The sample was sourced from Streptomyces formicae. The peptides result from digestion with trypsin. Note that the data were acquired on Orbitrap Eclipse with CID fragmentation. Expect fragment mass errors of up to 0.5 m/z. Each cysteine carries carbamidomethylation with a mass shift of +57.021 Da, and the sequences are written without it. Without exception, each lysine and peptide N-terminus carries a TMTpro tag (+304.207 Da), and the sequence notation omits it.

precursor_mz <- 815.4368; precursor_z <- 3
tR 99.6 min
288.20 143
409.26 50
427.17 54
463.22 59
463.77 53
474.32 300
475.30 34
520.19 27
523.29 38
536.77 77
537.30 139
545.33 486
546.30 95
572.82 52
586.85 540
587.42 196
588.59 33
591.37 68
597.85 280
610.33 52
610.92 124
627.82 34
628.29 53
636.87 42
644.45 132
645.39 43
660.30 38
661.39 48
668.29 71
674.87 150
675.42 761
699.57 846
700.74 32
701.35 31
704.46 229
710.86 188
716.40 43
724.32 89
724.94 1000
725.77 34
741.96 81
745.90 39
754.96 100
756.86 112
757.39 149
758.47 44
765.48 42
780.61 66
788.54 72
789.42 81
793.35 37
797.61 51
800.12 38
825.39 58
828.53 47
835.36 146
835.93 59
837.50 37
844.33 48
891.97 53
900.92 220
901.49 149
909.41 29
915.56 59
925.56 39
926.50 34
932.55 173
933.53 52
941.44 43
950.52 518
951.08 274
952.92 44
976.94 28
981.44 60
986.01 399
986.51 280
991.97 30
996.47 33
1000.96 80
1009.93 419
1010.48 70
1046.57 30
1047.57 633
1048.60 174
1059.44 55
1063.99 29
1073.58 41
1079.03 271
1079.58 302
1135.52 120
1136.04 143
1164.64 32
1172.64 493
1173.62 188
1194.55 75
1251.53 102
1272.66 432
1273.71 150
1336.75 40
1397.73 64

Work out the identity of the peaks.
mz,ion
288.20,y2 +LR
474.32,y3 +W
545.33,y4 +A
644.45,y5 +V
828.53,y7 +AL
1172.64,y10 +PCS
586.85,y10 2+
1397.73,y12 +PQ
699.57,y12 2+
756.86,y13 2+ +D
591.37,b3 +SQA
704.46,b4 +L
932.55,b6 +LD
1047.57,b7 +D
1272.66,b9 +PQ
636.87,b9 2+
765.48,b11 2+ +PC
900.92,b14 2+ +SAL
950.52,b15 2+ +V
986.01,b16 2+ +A
1079.03,b17 2+ +W
1136.04,b18 2+ +L
835.36,b13-H2O 2+
475.30,y3 isotope
546.30,y4 isotope
645.39,y5 isotope
933.53,b6 isotope
1048.60,b7 isotope
1173.62,y10 isotope
1273.71,b9 isotope

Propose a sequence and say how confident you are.
SQALLDDPQPCSALVAWLR
Probability correct: 99%
Close rivals: none in contention

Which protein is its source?
Transcriptional regulator, TetR family (KY5_5054c, A0A291QEN8), residues 69 to 87.

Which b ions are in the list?
b3, b4, b6, b7, b9, b11, b14, b15, b16, b17 and b18.